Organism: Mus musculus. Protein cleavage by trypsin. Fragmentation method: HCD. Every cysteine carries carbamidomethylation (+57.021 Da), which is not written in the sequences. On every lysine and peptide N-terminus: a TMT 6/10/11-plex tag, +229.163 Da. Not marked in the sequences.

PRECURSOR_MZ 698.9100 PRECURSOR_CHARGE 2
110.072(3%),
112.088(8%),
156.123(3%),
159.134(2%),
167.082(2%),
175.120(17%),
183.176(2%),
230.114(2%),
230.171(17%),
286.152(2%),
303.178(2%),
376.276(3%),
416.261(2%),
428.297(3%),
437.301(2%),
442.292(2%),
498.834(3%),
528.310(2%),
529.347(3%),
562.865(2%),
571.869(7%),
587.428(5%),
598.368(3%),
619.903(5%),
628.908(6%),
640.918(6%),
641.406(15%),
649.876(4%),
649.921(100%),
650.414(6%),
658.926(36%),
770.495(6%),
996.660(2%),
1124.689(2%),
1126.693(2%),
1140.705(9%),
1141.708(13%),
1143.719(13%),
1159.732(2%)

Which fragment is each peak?
mz,ion
112.088,Imm-R-17
175.120,y1
230.171,tag ion
286.152,y2-17
303.178,y2
416.261,y3
442.292,b4-98(2+)
498.834,b5-98(2+)
529.347,y4
562.865,b6-98(2+)
587.428,b1
598.368,y5-98
649.921,precursor-98(2+)
770.495,b3-98
996.660,b5-98

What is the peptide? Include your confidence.
1. KNS(+79.97)ILQR, probability 0.99

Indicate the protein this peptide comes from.
Potassium/sodium hyperpolarization-activated cyclic nucleotide-gated channel 3 (Hcn3, O88705), residues 549 to 555.